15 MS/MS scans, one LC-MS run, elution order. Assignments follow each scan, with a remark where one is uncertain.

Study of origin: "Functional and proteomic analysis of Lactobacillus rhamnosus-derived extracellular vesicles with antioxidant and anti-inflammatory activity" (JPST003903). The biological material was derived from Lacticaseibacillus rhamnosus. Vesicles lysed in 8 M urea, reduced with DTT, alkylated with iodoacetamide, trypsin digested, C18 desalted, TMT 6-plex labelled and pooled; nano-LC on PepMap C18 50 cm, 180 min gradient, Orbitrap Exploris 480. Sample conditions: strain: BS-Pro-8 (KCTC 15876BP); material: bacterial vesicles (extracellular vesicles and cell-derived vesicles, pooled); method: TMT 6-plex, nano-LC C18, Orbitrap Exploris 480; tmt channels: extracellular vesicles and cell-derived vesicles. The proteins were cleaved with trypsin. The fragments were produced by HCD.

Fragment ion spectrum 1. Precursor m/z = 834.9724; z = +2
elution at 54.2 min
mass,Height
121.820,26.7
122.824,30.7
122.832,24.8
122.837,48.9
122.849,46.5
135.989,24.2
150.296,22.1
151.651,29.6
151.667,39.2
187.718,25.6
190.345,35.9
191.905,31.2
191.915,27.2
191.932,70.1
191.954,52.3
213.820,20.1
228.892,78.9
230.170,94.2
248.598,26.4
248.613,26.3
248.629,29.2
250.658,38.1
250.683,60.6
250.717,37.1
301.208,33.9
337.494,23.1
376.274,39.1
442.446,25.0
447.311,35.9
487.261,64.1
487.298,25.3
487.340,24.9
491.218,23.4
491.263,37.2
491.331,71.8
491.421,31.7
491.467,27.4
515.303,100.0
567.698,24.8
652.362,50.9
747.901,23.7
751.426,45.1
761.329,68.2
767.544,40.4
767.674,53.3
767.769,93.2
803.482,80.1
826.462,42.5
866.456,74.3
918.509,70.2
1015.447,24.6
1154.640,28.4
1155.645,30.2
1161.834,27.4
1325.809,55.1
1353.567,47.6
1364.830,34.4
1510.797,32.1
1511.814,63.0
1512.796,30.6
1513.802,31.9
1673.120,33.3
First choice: [TMT6plex]-AVDHVN[Deamidated]NEIAK[TMT6plex]
Match confidence: 0.99
Modified residues: a TMT 6/10/11-plex tag on the N-terminus, deamidation on N6 and a TMT 6/10/11-plex tag on K11
Bonds covered: 7 of 10
Source protein: Enolase (eno, A0A171JAF8)
Residues: 67-77
Taxon: Lacticaseibacillus rhamnosus
Fragment assignments:
ion	m/z
intact tag	230.17
b1	301.21
y1	376.27
y2	447.31
b3	515.30
b4	652.36
b5	751.43
y5	803.48
parent-17(2+)	826.46
b6	866.46
y6	918.51
y8	1154.64
y8+i	1155.65

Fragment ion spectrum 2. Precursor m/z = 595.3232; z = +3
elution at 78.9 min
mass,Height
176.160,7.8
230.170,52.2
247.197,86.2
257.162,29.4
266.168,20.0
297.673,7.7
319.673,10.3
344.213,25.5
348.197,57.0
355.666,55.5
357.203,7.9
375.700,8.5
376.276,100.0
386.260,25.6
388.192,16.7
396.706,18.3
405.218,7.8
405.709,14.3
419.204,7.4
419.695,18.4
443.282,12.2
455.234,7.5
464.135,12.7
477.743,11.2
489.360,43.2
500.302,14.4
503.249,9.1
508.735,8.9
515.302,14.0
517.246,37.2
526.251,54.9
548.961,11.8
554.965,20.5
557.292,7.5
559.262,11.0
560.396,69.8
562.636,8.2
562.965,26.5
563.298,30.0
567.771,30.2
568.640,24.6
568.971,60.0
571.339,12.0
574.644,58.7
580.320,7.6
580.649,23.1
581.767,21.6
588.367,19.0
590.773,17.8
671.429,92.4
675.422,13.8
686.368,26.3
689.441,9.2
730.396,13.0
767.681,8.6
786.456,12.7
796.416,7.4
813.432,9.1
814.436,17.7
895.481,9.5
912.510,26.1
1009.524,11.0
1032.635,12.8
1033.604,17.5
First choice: [TMT6plex]-NVTADQVNEAIK[TMT6plex] and an aluminium ion in place of three protons (+23.958 Da), position not fixed by the fragments
Match confidence: 0.90
Source protein: Glyceraldehyde-3-phosphate dehydrogenase (gap, A0A0E3CRJ7)
Residues: 257-268
Taxon: Lacticaseibacillus rhamnosus
Fragment assignments:
ion	m/z
intact tag	230.17
b1	344.21
y4-18(2+)	348.20
y4(2+)	357.20
y1	376.28
y5-18(2+)	405.22
y5-17(2+)	405.71
b2	443.28
y2	489.36
y3	560.40
b5	730.40

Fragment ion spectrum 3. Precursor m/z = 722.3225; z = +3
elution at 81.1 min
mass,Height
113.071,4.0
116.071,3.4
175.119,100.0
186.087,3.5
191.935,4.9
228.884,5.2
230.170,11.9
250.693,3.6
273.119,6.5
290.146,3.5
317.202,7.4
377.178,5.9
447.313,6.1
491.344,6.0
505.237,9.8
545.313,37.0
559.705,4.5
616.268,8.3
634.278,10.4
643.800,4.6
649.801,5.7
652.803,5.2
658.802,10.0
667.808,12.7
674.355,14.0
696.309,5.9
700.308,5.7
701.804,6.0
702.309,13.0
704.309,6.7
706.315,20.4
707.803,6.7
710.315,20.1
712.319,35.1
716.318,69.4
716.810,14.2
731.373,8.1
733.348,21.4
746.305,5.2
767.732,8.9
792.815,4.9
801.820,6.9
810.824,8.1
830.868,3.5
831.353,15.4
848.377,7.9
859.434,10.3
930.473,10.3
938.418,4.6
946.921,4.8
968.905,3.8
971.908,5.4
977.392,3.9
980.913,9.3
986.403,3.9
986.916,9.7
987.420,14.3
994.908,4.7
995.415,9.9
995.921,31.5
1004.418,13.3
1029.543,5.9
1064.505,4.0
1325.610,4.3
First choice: [TMT6plex]-SLDEGQAVSYDVEQSDR plus a calcium ion in place of two protons (+37.947 Da), site not determined
Match confidence: 0.90
Source protein: Cold-shock protein (BWR10_02770, A0A0D6UDG8)
Residues: 40-56
Taxon: Lacticaseibacillus rhamnosus
Fragment assignments:
ion	m/z
y1	175.12
int(GQ)	186.09
intact tag	230.17
y2-17	273.12
y2	290.15
b1	317.20
y3	377.18
y4	505.24
b3	545.31
y9-18(2+)	559.71
y5-18	616.27
y5	634.28
b4	674.36
parent-18(3+)	716.32
b5	731.37
y6	733.35
y13(2+)	746.31
y14-18(2+)	801.82
y14(2+)	810.82
b6	859.43
b7	930.47
b8	1029.54

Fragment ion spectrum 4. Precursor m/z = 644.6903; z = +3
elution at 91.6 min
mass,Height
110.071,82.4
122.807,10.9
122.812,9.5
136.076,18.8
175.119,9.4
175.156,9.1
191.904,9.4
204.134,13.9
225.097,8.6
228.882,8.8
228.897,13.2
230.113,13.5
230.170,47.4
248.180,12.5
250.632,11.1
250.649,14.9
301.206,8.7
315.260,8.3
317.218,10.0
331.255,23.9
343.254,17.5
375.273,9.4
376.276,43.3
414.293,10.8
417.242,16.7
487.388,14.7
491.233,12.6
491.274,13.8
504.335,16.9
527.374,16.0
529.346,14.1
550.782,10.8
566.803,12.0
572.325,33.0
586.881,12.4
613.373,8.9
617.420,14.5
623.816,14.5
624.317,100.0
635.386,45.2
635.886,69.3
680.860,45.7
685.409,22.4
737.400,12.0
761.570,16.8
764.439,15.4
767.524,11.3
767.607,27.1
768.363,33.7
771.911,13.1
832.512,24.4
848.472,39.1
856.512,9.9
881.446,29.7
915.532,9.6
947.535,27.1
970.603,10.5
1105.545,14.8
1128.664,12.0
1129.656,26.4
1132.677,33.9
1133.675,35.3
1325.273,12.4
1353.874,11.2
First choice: [TMT6plex]-INDIYHN[Deamidated]GSALQK[TMT6plex]
Match confidence: 0.99
Modified residues: a TMT 6/10/11-plex tag on the N-terminus, deamidation on N7 and a TMT 6/10/11-plex tag on K13
Bonds covered: 9 of 12
Fragment assignments:
ion	m/z
Imm-H	110.07
Imm-Y	136.08
intact tag	230.17
a1	315.26
b1	343.25
y1	376.28
y2	504.34
b7(2+)	550.78
b3	572.33
y3	617.42
b4	685.41
y6	832.51
b5	848.47
y7	947.54

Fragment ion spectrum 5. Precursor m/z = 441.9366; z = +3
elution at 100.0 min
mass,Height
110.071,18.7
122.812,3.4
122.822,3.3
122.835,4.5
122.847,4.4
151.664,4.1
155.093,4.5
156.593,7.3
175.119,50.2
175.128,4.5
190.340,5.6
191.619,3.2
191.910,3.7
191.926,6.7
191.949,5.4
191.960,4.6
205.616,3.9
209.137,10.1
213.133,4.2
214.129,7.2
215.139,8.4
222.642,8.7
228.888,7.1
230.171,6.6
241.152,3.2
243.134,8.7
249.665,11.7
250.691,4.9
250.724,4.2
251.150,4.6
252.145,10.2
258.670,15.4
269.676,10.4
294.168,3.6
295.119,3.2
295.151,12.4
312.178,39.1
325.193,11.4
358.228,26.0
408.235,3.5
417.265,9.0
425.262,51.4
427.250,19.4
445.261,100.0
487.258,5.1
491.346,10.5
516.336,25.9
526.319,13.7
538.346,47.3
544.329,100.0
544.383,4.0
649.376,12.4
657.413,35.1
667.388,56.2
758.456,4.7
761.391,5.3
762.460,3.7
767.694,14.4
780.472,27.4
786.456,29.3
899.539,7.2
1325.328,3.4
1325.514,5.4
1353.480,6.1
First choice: [TMT6plex]-QSVLELLHR
Match confidence: 0.99
Modified residues: a TMT 6/10/11-plex tag on the N-terminus
Bonds covered: 8 of 8
Termini: one end was not made by the enzyme
Fragment assignments:
ion	m/z
Imm-H	110.07
y2(2+)	156.59
y1	175.12
y3(2+)	213.13
int(LE-28)	215.14
intact tag	230.17
int(LE)	243.13
int(LH)	251.15
y4(2+)	269.68
y2-18	294.17
y2-17	295.15
y2	312.18
y5-18(2+)	325.19
b1	358.23
y3-17	408.24
a2	417.27
y3	425.26
b2-18	427.25
b2	445.26
a3	516.34
b3-18	526.32
y4	538.35
b3	544.33
y5-18	649.38
b4	657.41
y5	667.39
a5	758.46
y6-18	762.46
y6	780.47
b5	786.46
b6	899.54

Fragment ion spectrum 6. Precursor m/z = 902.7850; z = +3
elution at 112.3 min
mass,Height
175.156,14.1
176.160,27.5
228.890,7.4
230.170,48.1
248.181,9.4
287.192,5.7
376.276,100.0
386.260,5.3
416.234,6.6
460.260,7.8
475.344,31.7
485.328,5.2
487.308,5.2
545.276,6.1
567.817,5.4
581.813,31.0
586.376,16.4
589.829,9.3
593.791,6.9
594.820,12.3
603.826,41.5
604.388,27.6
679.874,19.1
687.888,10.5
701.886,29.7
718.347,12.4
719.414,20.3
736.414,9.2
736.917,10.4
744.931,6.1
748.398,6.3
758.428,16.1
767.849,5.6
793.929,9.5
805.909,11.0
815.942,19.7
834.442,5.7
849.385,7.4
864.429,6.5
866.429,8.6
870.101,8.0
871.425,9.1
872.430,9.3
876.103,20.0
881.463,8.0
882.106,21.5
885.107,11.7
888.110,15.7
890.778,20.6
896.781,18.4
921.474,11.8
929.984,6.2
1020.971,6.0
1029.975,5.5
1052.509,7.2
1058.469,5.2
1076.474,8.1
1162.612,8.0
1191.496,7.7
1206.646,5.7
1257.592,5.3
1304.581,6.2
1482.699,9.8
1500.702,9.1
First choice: [TMT6plex]-TEEEMK[TMT6plex]PVLDMSDDEVK[TMT6plex], carrying an aluminium ion in place of three protons (+23.958 Da) at an undetermined site
Match confidence: 0.90
Source protein: Uncharacterized protein (BWR10_11775, A0A0E3CPJ0)
Residues: 48-64
Taxon: Lacticaseibacillus rhamnosus
Fragment assignments:
ion	m/z
intact tag	230.17
y1	376.28
b2	460.26
y2	475.34
y3-18	586.38
b6-18(2+)	594.82
b6(2+)	603.83
y3	604.39
b8(2+)	701.89
b4	718.35
y4	719.41
b9(2+)	758.43
b10(2+)	815.94
b5	849.39
b11(2+)	881.46
parent-18(3+)	896.78
y7-18	1058.47
y7	1076.47
y8	1191.50
b6	1206.65
y9	1304.58
y11-18	1482.70
y11	1500.70

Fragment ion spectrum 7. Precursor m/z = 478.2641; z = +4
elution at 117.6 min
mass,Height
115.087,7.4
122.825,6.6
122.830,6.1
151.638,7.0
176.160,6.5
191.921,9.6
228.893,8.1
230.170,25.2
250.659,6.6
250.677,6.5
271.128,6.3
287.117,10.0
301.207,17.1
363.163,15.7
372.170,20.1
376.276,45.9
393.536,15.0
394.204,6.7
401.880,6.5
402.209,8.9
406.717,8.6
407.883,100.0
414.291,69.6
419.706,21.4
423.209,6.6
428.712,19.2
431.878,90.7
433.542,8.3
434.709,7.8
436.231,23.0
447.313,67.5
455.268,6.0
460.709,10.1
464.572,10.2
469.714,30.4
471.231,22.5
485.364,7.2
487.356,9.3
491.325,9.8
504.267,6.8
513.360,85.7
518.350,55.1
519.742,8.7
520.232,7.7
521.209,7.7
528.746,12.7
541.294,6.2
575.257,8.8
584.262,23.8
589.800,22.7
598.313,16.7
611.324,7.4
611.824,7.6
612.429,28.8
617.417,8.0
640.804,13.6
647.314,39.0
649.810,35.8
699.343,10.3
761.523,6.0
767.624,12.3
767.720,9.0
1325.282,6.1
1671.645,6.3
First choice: [TMT6plex]-ALVVLEDGNDVAAK[TMT6plex] plus a calcium ion in place of two protons (+37.947 Da), site not determined
Match confidence: 0.90
Source protein: Large ribosomal subunit protein uL4 (rplD, A0A2A5L2Z6)
Residues: 152-165
Taxon: Lacticaseibacillus rhamnosus
Fragment assignments:
ion	m/z
intact tag	230.17
b1	301.21
y1	376.28
b2	414.29
y2	447.31
a3	485.36
b3	513.36
y3	518.35
y8-18(2+)	519.74
y8-17(2+)	520.23
y8(2+)	528.75
y9-18(2+)	584.26
b4	612.43
y4	617.42
y10-18(2+)	640.80
y10(2+)	649.81
y11(2+)	699.34

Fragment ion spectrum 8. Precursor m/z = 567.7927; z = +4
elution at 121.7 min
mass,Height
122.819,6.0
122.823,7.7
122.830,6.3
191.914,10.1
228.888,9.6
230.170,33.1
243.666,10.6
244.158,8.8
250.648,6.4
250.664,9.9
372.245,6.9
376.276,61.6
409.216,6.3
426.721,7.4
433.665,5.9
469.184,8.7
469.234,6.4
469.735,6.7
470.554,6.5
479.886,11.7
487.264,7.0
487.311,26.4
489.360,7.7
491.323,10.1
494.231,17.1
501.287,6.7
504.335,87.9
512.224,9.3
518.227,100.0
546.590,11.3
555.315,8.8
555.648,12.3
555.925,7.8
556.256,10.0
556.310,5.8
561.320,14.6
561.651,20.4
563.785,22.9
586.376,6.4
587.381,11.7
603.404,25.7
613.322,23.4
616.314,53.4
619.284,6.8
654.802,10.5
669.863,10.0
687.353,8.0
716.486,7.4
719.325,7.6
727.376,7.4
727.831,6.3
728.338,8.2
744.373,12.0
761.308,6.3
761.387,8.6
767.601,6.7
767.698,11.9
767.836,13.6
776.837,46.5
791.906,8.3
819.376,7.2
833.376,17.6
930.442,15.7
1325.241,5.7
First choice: [TMT6plex]-AAEDAGADIVGAEDLVQK[TMT6plex] plus a calcium ion in place of two protons (+37.947 Da), site not determined
Match confidence: 0.90
Source protein: Large ribosomal subunit protein uL1 (rplA, A0A0D6U4U2)
Residues: 86-103
Taxon: Lacticaseibacillus rhamnosus
Fragment assignments:
ion	m/z
intact tag	230.17
y2-17(2+)	244.16
b2	372.25
y1	376.28
y2-17	487.31
b3	501.29
y2	504.34
y8(2+)	563.79
y3-17	586.38
y3	603.40
y9(2+)	613.32
b4	616.31
y10(2+)	669.86
b5	687.35
y4	716.49
y11(2+)	727.38
b6	744.37
b8	930.44

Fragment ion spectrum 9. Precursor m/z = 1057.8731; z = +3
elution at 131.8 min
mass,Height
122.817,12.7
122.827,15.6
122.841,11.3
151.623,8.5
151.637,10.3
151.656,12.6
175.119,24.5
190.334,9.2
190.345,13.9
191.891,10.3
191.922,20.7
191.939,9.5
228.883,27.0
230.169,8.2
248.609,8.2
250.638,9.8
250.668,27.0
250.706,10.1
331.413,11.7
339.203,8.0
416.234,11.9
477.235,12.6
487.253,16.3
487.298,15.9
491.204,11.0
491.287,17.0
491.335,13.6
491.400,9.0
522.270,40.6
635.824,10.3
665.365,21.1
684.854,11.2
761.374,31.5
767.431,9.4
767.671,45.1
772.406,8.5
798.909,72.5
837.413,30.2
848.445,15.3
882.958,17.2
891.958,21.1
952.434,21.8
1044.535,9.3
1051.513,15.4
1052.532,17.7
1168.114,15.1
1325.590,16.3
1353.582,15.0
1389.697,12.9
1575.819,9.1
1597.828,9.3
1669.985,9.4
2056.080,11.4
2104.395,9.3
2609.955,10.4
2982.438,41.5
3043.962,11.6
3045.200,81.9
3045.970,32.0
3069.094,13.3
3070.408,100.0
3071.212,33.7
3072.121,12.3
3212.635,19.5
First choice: [TMT6plex]-ADLQDRDPEVLDVSPIQVN[Deamidated]GDIVYDR
Match confidence: 0.90
Modified residues: a TMT 6/10/11-plex tag on the N-terminus and deamidation on N19
Bonds covered: 12 of 25
Source protein: DUF177 domain-containing protein (E6L36_06200, A0A508Z564)
Residues: 27-52
Taxon: Lacticaseibacillus rhamnosus
Fragment assignments:
ion	m/z
y1	175.12
intact tag	230.17
int(PIQ)	339.20
b2	416.23
b7(2+)	522.27
y5	665.37
b10(2+)	684.85
b5	772.41
b12(2+)	798.91
y7	837.41
b13(2+)	848.45
b14-18(2+)	882.96
b14(2+)	891.96
y8	952.43
y9	1051.51
b17-17(2+)	1052.53
b19(2+)	1168.11
y12	1389.70
y14	1575.82

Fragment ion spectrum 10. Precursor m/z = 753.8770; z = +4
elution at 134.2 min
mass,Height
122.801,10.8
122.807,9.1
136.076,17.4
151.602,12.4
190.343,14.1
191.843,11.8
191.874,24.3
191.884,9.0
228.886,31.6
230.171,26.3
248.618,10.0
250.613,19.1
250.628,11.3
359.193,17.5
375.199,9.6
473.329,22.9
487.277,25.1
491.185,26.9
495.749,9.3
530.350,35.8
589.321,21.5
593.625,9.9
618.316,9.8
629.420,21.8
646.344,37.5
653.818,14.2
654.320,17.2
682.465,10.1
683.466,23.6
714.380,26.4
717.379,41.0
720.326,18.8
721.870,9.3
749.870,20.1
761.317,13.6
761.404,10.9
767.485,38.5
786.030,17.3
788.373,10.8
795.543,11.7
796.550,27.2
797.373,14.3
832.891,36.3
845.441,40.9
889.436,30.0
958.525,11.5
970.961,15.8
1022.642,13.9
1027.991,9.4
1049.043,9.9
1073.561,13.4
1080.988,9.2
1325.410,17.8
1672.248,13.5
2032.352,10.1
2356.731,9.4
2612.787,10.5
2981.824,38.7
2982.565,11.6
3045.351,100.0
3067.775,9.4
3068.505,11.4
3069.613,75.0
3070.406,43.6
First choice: [TMT6plex]-DMIGAQLNYLATADENGNPQVGPK[TMT6plex] plus a calcium ion in place of two protons (+37.947 Da), site not determined
Match confidence: 0.90
Fragment assignments:
ion	m/z
Imm-Y	136.08
intact tag	230.17
y2	473.33
y3	530.35
b3	589.32
y4	629.42
b4	646.34
y10(2+)	653.82
y10(2+)+i	654.32
b5	717.38
y13-18(2+)	788.37
y13(2+)	797.37
y14(2+)	832.89
b6	845.44
y15(2+)	889.44
b7	958.53
y16(2+)	970.96
y17(2+)	1027.99

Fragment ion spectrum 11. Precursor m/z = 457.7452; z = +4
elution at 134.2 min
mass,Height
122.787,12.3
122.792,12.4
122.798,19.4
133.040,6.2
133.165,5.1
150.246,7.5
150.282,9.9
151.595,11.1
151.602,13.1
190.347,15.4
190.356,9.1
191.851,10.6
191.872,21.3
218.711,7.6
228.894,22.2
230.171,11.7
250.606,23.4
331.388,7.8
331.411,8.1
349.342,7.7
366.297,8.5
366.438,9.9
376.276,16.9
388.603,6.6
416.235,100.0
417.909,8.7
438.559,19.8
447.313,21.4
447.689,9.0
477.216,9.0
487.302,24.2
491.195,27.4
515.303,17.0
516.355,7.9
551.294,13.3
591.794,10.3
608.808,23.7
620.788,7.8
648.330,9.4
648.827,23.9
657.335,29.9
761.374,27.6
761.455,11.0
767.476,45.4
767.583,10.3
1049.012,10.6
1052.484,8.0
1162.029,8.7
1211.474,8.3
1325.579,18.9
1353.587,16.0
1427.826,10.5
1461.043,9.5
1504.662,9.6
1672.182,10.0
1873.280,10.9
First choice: [TMT6plex]-ADVPDEVFQLAK[TMT6plex] and a calcium ion in place of two protons (+37.947 Da), position not fixed by the fragments
Match confidence: 0.90
Source protein: Asparagine--tRNA ligase (asnS, A0AAP8J2M5)
Residues: 52-63
Taxon: Lacticaseibacillus rhamnosus
Fragment assignments:
ion	m/z
intact tag	230.17
y1	376.28
b2	416.24
y2	447.31
b3	515.30
y7(2+)	551.29
y8(2+)	608.81
y9-18(2+)	648.33
y9-17(2+)	648.83
y9(2+)	657.34

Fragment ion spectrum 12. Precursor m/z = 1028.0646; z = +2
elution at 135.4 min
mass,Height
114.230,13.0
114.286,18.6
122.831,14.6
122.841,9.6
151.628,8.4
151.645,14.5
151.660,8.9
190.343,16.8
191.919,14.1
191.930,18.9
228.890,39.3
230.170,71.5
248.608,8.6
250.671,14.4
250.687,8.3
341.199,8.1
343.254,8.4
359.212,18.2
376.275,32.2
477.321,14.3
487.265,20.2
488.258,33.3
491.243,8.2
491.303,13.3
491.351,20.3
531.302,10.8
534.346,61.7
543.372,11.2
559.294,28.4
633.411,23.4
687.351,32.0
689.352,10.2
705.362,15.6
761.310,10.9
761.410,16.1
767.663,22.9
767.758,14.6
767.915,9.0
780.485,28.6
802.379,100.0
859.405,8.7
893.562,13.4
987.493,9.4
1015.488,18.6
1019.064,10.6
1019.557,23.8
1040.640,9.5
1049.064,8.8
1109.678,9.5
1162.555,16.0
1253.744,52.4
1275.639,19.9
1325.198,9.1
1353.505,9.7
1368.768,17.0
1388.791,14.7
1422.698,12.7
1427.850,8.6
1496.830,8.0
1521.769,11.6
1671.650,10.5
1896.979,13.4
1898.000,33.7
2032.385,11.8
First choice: [TMT6plex]-EEAQN[Deamidated]GGVFLFVGTK[TMT6plex]
Match confidence: 0.99
Modified residues: a TMT 6/10/11-plex tag on the N-terminus, deamidation on N5 and a TMT 6/10/11-plex tag on K15
Bonds covered: 13 of 14
Source protein: Small ribosomal subunit protein uS2 (rpsB, A0A2A5L7A9)
Residues: 59-73
Taxon: Lacticaseibacillus rhamnosus
Fragment assignments:
ion	m/z
intact tag	230.17
b1	359.21
y1	376.28
y2	477.32
b2	488.26
a3	531.30
y3	534.35
b3	559.29
y4	633.41
b4	687.35
y5	780.49
b5	802.38
b6	859.41
y6	893.56
a8	987.49
b8	1015.49
parent-18(2+)	1019.06
parent-17(2+)	1019.56
y7	1040.64
b9	1162.56
y10	1253.74
b10	1275.64
y11	1368.77
b11	1422.70
y12	1496.83
b12	1521.77

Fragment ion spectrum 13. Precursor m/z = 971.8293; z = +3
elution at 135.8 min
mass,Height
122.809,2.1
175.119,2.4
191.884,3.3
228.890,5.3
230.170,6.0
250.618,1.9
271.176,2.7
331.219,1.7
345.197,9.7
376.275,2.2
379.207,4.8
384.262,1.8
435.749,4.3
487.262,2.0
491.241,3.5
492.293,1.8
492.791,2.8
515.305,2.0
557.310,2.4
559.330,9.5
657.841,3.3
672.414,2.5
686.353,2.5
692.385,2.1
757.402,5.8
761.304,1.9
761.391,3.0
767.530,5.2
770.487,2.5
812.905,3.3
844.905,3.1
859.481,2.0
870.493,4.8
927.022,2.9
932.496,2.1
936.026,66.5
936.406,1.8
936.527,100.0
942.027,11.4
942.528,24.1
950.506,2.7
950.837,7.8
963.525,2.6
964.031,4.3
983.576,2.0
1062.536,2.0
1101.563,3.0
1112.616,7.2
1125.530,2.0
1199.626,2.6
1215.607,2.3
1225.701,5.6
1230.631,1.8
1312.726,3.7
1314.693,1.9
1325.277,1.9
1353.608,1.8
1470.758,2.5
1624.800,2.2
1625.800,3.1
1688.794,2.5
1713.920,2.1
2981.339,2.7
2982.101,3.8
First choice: [TMT6plex]-N[Deamidated]GIQNILEIPLTDHEEESM[Oxidation]QK[TMT6plex]
Match confidence: 0.85
Modified residues: a TMT 6/10/11-plex tag on the N-terminus, deamidation on N1, oxidation on M19 and a TMT 6/10/11-plex tag on K21
Bonds covered: 9 of 20
Fragment assignments:
ion	m/z
intact tag	230.17
b1	345.20
y1	376.28
b3	515.31
b5	757.40
y12-64(2+)	812.91
y12(2+)	844.91
b6	870.49
b15-18(2+)	950.51
b7	983.58
b8	1112.62
y7	1125.53
b9	1225.70
y12-64	1624.80
y12-64+i	1625.80
y12	1688.79

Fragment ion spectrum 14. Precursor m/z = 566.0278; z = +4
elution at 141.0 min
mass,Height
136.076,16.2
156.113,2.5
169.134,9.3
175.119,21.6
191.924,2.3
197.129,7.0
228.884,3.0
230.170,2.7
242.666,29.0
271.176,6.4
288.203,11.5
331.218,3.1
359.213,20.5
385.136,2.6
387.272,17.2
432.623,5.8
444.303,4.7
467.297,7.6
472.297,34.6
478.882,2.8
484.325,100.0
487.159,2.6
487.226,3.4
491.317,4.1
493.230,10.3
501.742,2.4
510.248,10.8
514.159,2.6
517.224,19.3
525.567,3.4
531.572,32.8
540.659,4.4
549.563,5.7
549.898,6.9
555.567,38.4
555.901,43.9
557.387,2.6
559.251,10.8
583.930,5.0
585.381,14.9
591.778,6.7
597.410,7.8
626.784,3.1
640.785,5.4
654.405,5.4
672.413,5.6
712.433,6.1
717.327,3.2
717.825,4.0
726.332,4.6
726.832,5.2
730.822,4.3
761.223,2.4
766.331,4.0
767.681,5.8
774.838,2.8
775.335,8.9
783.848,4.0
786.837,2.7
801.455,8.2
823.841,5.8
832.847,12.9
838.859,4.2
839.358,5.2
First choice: [TMT6plex]-ELLSEYDYPGDDIPVLR + a calcium ion in place of two protons (+37.947 Da) (site open)
Match confidence: 0.90
Fragment assignments:
ion	m/z
Imm-Y	136.08
int(PV-28)	169.13
y1	175.12
int(PV)	197.13
intact tag	230.17
y4(2+)	242.67
y2-17	271.18
y2	288.20
a1	331.22
b1	359.21
y3	387.27
a2	444.30
y4-17	467.30
b2	472.30
y4	484.33
int(LSEY)	493.23
y9(2+)	510.25
a3	557.39
b3	585.38
y10(2+)	591.78
y5	597.41
b4-18	654.41
b4	672.41
y6	712.43
y12(2+)	730.82
y13-17(2+)	786.84
b5	801.46
y14(2+)	838.86
y14(2+)+i	839.36

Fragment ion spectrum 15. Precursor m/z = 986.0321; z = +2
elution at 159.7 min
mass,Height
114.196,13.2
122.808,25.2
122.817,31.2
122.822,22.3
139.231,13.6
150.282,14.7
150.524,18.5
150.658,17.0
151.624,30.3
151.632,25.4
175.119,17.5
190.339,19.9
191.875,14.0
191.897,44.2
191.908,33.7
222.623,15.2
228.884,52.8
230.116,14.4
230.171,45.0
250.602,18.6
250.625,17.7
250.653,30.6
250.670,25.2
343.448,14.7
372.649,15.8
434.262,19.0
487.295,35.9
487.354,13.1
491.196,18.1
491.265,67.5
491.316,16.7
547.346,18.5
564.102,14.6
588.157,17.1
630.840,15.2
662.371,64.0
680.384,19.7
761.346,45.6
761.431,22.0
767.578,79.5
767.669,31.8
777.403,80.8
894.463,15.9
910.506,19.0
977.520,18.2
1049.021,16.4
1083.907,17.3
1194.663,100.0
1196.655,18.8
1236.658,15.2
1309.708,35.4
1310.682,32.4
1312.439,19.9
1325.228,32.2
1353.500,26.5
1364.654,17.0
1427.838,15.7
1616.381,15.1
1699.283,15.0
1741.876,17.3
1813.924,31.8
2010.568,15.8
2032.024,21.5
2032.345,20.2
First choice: [TMT6plex]-FGLDN[Deamidated]GINFIAASFVR
Match confidence: 0.45
Fragment assignments:
ion	m/z
y1	175.12
intact tag	230.17
b2	434.26
y4-17	491.27
b3	547.35
b4	662.37
b5	777.40
y8	910.51
parent-17(2+)	977.52
y11	1194.66
y12	1309.71